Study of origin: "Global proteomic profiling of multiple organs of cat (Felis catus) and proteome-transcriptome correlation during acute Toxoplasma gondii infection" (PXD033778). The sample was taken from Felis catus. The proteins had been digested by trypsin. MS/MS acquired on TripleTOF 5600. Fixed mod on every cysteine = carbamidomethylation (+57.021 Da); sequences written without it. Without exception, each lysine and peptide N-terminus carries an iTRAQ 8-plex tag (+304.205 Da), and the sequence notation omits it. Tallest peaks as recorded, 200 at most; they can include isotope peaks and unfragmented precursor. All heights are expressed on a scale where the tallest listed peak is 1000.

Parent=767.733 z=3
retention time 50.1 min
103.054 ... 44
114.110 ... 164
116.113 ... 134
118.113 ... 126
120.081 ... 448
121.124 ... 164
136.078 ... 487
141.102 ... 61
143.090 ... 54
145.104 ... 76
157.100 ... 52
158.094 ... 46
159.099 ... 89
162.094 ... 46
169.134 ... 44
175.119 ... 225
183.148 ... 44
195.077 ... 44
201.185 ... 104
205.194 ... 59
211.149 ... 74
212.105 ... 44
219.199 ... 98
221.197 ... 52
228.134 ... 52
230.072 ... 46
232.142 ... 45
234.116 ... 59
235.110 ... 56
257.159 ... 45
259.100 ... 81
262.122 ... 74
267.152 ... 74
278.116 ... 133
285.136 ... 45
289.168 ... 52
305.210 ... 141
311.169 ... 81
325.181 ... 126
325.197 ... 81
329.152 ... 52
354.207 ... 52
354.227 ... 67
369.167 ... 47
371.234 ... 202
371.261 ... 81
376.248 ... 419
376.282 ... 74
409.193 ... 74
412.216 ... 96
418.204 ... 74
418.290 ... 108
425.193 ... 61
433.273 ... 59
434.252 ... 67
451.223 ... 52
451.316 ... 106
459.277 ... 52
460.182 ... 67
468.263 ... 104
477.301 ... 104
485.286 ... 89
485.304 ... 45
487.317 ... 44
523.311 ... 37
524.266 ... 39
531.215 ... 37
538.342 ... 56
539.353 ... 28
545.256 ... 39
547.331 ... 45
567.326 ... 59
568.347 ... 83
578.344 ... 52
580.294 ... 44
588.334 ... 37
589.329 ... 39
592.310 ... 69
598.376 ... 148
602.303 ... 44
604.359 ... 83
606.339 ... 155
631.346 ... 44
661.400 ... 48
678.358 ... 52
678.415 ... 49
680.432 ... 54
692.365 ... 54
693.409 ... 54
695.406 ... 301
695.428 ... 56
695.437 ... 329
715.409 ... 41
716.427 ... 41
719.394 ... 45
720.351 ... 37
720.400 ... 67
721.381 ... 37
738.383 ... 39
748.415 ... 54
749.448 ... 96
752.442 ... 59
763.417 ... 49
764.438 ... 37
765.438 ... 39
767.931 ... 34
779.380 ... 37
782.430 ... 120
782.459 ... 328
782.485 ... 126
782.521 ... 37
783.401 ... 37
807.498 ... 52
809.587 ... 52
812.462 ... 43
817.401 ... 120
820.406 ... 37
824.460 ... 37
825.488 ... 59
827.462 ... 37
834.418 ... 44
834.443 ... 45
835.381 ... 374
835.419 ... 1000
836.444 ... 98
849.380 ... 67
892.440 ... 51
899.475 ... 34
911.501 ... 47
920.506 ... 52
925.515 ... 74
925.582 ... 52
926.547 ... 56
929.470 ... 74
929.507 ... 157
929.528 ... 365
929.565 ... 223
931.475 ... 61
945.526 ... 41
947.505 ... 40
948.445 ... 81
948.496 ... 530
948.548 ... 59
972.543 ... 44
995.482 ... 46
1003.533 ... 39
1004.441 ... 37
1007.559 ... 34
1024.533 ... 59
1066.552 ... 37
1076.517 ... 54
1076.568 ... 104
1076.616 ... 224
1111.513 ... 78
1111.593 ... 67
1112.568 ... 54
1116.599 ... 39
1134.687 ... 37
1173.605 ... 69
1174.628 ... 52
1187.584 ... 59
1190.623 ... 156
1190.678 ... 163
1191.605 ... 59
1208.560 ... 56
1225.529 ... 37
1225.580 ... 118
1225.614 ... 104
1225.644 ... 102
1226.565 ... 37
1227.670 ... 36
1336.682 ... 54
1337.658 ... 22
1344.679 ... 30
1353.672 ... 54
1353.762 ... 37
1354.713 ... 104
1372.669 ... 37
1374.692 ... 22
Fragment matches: 175.119 y1, 371.234 y3, 485.286 y4, 598.376 y5, 695.428 y6, 782.459 y7, 929.528 y8, 1076.568 y9, 1190.623 y10, 1353.672 y11, 376.248 b1, 477.301 b2, 606.339 b3, 720.400 b4, 835.419 b5, 948.496 b6, 1225.614 b8, 1372.669 b9, 158.094 y1-NH3, 257.159 y2-NH3, 354.207 y3-NH3, 468.263 y4-NH3, 764.438 y7-H2O, 765.438 y7-NH3, 911.501 y8-H2O, 1173.605 y10-NH3, 1336.682 y11-NH3, 588.334 b3-H2O, 817.401 b5-H2O, 931.475 b6-NH3, 1208.560 b8-NH3, 578.344 a3, 920.506 a6, 1344.679 a9, 212.105 int NP, 228.134 int LN, 235.110 int FS, 262.122 int NF, 278.116 int YN, 136.078 immonium Y, 114.110 tag reporter, 116.113 tag reporter, 118.113 tag reporter
Best candidate: ATENDIYNFFSPLNPVR
How sure: firm
Modifications: only the fixed ones; Molecular formula: C98[13C]7H157N26[15N]O31; Calculated mass: 2300.1744 Da; Share of listed intensity explained: 39%; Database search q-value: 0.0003; Observed mass: 2300.177 Da